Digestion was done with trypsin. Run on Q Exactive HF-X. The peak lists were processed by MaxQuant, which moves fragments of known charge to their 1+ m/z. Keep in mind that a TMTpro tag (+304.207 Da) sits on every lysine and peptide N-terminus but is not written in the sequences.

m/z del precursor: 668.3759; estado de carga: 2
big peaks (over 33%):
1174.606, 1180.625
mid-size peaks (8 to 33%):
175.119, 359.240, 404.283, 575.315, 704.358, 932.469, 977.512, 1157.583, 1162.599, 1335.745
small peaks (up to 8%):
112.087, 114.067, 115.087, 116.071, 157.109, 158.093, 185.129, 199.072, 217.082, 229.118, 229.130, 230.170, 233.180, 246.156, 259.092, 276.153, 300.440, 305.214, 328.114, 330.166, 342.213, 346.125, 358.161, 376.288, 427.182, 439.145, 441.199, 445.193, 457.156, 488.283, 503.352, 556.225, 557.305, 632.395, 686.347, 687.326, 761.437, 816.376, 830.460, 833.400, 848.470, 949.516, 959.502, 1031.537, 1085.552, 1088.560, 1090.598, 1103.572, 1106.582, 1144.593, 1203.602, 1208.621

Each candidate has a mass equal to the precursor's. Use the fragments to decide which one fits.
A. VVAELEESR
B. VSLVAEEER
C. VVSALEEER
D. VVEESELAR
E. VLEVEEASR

Option D.

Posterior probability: 99%
What each peak is: {"y1+": 175.119, "y2+": 246.156, "y3+": 359.240, "y4+": 488.283, "y5+": 575.315, "y6+": 704.358, "y7+": 833.400, "y8+": 932.469, "b1+": 404.283, "b2+": 503.352, "b3+": 632.395, "b4+": 761.437, "b5+": 848.470, "b6+": 977.512, "b7+": 1090.598, "y1-H2O+": 157.109, "y1-NH3+": 158.093, "y2-NH3+": 229.130, "y3-NH3+": 342.213, "y5-H2O+": 557.305, "y6-H2O+": 686.347, "y6-NH3+": 687.326, "y7-NH3+": 816.376, "b5-H2O+": 830.460, "b6-H2O+": 959.502, "a1+": 376.288, "a6+": 949.516, "parent+": 1335.745, "internal EES-H2O": 328.114, "internal SEL": 330.166, "internal EES": 346.125, "internal VEE": 358.161, "internal VEES": 445.193, "Imm-R-NH3": 112.087, "intact tag": 305.214}